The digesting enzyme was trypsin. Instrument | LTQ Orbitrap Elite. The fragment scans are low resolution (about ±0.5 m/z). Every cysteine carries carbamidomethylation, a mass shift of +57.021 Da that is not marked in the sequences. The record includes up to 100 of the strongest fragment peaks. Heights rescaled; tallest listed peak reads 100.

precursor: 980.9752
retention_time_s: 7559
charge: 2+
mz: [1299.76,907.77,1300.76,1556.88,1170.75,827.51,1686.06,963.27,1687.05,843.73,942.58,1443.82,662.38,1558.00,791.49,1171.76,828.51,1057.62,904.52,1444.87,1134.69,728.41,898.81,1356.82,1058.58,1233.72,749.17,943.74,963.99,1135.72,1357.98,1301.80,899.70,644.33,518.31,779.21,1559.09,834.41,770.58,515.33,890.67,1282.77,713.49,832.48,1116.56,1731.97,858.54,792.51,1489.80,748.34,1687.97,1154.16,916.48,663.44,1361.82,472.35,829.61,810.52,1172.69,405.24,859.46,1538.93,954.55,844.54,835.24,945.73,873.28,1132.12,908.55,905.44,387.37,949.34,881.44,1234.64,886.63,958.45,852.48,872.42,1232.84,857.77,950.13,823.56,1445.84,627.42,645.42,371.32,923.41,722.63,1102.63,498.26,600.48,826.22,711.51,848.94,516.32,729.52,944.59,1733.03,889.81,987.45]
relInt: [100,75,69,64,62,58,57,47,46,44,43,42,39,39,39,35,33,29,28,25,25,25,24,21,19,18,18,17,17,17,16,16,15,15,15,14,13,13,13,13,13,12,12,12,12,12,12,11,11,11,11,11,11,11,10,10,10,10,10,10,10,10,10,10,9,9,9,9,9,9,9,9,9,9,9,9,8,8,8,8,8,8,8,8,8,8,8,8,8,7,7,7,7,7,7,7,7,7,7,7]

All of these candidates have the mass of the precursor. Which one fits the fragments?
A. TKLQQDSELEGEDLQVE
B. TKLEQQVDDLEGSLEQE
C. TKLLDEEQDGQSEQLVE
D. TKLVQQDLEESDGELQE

B, i.e. TKLEQQVDDLEGSLEQE.

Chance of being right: 99%
Interpreted peaks:
- 405.24: y3+
- 472.35: b4+
- 518.31: y4+
- 600.48: b5+
- 662.38: y6+
- 663.44: y6+ M+1
- 711.51: b6-NH3+
- 722.63: b13++
- 728.41: b6+
- 729.52: b6+ M+1
- 791.49: y7+
- 792.51: y7+ M+1
- 810.52: b7-NH3+
- 827.51: b7+
- 828.51: b7+ M+1
- 843.73: b15++
- 904.52: y8+
- 905.44: y8+ M+1
- 907.77: b16++
- 942.58: b8+
- 943.74: b8+ M+1
- 1057.62: b9+
- 1058.58: b9+ M+1
- 1116.56: y10-H2O+
- 1134.69: y10+
- 1135.72: y10+ M+1
- 1170.75: b10+
- 1171.76: b10+ M+1
- 1233.72: y11+
- 1234.64: y11+ M+1
- 1282.77: b11-NH3+
- 1299.76: b11+
- 1300.76: b11+ M+1
- 1356.82: b12+
- 1357.98: b12+ M+1
- 1361.82: y12+
- 1443.82: b13+
- 1444.87: b13+ M+1
- 1489.80: y13+
- 1538.93: b14-H2O+
- 1556.88: b14+
- 1558.00: b14+ M+1
- 1686.06: b15+
- 1687.05: b15+ M+1
- 1731.97: y15+
- 1733.03: y15+ M+1